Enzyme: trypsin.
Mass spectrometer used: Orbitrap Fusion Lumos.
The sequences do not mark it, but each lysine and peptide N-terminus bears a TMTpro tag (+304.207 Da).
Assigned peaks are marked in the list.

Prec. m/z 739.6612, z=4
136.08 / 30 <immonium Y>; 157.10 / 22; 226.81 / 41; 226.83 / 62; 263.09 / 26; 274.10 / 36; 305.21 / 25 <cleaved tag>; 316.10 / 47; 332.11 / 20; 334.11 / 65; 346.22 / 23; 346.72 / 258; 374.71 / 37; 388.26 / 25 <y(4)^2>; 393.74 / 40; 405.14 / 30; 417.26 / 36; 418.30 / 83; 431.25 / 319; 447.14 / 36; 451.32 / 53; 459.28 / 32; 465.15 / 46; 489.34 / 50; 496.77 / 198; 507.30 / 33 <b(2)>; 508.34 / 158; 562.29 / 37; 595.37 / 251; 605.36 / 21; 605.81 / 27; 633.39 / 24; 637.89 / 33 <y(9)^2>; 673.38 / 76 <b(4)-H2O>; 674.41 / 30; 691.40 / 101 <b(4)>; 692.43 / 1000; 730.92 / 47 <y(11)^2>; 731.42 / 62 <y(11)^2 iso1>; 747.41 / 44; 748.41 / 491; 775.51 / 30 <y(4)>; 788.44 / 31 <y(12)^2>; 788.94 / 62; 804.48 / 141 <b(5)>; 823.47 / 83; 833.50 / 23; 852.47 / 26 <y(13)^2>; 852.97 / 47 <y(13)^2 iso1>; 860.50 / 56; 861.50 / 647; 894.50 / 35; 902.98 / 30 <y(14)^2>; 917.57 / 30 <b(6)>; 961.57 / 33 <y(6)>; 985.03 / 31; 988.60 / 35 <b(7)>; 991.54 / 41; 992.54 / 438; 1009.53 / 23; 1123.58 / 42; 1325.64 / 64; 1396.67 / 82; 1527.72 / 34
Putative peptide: TTPSIIAYTQDGETLVGQ[Deamidated]PAKR
Assignment confidence: 85%
Mods: deamidation on Q18
Mass error: -1.8 ppm
Bonds covered: 12 of 21
Neutral mass: 2954.616 Da